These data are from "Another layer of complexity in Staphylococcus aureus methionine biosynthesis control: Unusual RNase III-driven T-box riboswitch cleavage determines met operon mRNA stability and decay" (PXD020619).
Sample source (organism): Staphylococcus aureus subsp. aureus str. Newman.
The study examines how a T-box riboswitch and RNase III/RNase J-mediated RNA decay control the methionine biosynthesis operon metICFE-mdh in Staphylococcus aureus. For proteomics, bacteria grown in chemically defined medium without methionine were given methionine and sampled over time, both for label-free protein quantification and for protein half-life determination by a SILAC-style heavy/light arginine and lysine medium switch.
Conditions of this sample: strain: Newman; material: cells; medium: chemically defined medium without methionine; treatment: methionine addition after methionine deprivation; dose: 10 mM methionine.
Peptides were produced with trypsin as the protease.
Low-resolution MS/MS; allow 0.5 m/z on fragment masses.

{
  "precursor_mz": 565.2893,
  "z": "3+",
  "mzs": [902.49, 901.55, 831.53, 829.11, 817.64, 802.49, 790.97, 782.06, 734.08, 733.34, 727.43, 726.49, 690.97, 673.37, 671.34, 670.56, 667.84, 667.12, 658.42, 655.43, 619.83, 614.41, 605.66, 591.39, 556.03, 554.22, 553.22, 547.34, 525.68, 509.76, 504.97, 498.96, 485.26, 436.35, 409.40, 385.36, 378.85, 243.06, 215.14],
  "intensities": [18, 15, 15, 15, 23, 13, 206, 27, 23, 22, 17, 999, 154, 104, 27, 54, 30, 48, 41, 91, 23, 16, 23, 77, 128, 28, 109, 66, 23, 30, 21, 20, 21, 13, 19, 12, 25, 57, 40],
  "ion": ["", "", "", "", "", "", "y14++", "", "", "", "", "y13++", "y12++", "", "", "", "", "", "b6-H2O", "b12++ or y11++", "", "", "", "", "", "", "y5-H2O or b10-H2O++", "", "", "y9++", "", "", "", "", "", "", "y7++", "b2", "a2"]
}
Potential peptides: {"IEAAQYFDGKGEIPR": "99%"}
Chemical formula: C76H116N20O24
Calculated mass: 1692.8471 Da
Precursor error: -0.6 ppm
Explained intensity: 65%
Bonds covered: 5 of 14
Protein match: Uncharacterized protein (NWMN_2048, A0A0H3KI18)
Protein positions: 165-179
Taxon: Staphylococcus aureus
Observed mass: 1692.846 Da
Order taken from the database: A4-Y6, F7-D8, G9-R15